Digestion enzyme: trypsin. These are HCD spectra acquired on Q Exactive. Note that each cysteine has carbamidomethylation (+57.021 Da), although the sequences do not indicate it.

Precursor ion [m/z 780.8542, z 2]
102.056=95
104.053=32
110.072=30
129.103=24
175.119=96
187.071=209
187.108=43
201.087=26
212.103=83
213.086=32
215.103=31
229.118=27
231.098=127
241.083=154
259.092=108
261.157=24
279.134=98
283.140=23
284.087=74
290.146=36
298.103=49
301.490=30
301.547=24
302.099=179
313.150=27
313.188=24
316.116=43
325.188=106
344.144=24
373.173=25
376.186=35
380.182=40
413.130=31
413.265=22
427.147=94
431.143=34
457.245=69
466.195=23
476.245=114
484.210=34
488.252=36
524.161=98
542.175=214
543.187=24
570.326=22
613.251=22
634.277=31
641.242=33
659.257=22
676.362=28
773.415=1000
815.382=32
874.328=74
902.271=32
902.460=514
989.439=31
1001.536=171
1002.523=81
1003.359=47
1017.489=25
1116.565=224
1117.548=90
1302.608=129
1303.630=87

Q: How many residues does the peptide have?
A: The peptide is 14 residues long.

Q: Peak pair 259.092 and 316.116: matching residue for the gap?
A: A residue mass of 57.021, that of glycine (G), matches the observed gap of 57.024.

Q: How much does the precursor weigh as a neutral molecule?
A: First m/z − 1.00728, then × 2: 1559.694 Da.

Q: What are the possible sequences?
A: EEGEDVEPSLTAER
P(correct): 99%
Alternatives: none found

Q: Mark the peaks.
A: y1 +R at 175.119, y4 +TAE at 476.245, y6 +SL at 676.362, y7 +P at 773.415, y8 +E at 902.460, y9 +V at 1001.536, y10 +D at 1116.565, y12 +GE at 1302.608, b2 +EE at 259.092, b3 +G at 316.116, b6 +EDV at 659.257, b2-H2O at 241.083, b3-H2O at 298.103, b4-H2O at 427.147, b5-H2O at 542.175, b6-H2O at 641.242, a1 at 102.056, a2 at 231.098, int. EG at 187.071, int. DV-CO at 187.108, int. AE at 201.087, int. DV at 215.103, int. VE at 229.118, int. GED-H2O at 284.087, int. GED at 302.099, int. EDV at 344.144, int. EGED at 431.143

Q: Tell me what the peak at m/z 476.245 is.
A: It is y4 at m/z 476.245: the last 4 residues (TAER), charge 1+.